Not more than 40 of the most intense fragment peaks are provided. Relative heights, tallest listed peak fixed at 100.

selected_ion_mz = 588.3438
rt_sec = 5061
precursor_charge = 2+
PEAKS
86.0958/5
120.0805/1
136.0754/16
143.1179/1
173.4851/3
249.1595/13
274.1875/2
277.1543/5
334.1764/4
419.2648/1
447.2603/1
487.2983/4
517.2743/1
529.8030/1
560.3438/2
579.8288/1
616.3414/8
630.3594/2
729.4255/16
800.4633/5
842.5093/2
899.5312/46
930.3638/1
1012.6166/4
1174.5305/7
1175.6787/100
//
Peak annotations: 274.1875 -> y2; 487.2983 -> y4; 616.3414 -> y5; 729.4255 -> y6; 842.5093 -> y7; 899.5312 -> y8; 1012.6166 -> y9; 277.1543 -> b2; 334.1764 -> b3; 447.2603 -> b4; 560.3438 -> b5; 529.8030 -> b9^2; 249.1595 -> a2; 419.2648 -> a4; 579.8288 -> prec-NH3^2; 1175.6787 -> prec; 86.0958 -> immonium L/I; 136.0754 -> immonium Y
Top candidate: YLGLLENVRV - 99%
Chemical formula: C54H90N14O15 | Theoretical neutral mass: 1174.6710 Da | Cleavages seen: 8 of 9 | Order taken from the database: N7-V8

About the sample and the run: Material from Homo sapiens was analysed. Sample conditions: run type: fraction series; strain: SK-N-MC expressing HLA-A*02:01; material: cells; health: Ewing sarcoma; treatment: untreated; extract: HLA class I peptides (bb7.2 immunoprecipitation); fraction: 5. Undigested sample; no protease applied. The instrument in this experiment was Orbitrap Fusion.